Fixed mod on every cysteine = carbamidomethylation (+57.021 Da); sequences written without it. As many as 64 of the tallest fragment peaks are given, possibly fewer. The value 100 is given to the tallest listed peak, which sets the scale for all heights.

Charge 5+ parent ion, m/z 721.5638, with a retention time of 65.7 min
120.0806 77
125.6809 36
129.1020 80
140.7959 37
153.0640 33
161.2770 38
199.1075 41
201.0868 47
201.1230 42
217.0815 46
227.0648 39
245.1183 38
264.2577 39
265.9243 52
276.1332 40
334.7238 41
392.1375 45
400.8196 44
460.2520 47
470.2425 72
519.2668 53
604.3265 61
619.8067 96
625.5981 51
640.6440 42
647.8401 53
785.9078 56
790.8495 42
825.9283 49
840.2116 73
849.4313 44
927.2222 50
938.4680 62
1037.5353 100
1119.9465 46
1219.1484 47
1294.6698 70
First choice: KHEIISEAEAEVAEIQEQFQSGLVTAGERYNK
Certainty: 60%
Alternatives: other - 40%
Matched peaks:
120.0806 77 Imm-F
125.6809 36 unknown
129.1020 80 y1-H2O
140.7959 37 unknown
153.0640 33 unknown
161.2770 38 unknown
199.1075 41 unknown
201.0868 47 unknown
201.1230 42 unknown
217.0815 46 unknown
227.0648 39 unknown
245.1183 38 unknown
264.2577 39 unknown
265.9243 52 unknown
276.1332 40 unknown
334.7238 41 unknown
392.1375 45 unknown
400.8196 44 unknown
460.2520 47 unknown
470.2425 72 unknown
519.2668 53 b9^2
604.3265 61 y11^2
619.8067 96 unknown
625.5981 51 unknown
640.6440 42 unknown
647.8401 53 y12^2
785.9078 56 unknown
790.8495 42 unknown
825.9283 49 unknown
840.2116 73 unknown
849.4313 44 y15^2
927.2222 50 unknown
938.4680 62 y8
1037.5353 100 b9
1119.9465 46 unknown
1219.1484 47 unknown
1294.6698 70 y12

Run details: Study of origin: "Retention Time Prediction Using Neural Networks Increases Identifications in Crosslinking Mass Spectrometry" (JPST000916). Source species: Escherichia coli. The study develops a neural network (xiRT) to predict chromatographic retention times of crosslinked peptides and uses them to rescore crosslink identifications. Data come from a DSS-crosslinked E. coli lysate separated by SEC, SCX, hSAX and reversed-phase chromatography, and from a crosslinked Fanconi anaemia monoubiquitin ligase complex separated by SCX and reversed phase. E. coli K-12 lysate SEC-fractionated, crosslinked with DSS, pooled, reduced/alkylated, LysC/trypsin digested, SCX and hSAX fractionated; nano-RP C18 50 cm LC, Q Exactive HF (or Fusion Lumos), top10 stepped-HCD, precursors z=3-6. Conditions of this sample: material: Fanconi anaemia monoubiquitin ligase complex; extract: SCX fractionation; fraction: SCX 25 to 28. Protease for the digest: trypsin.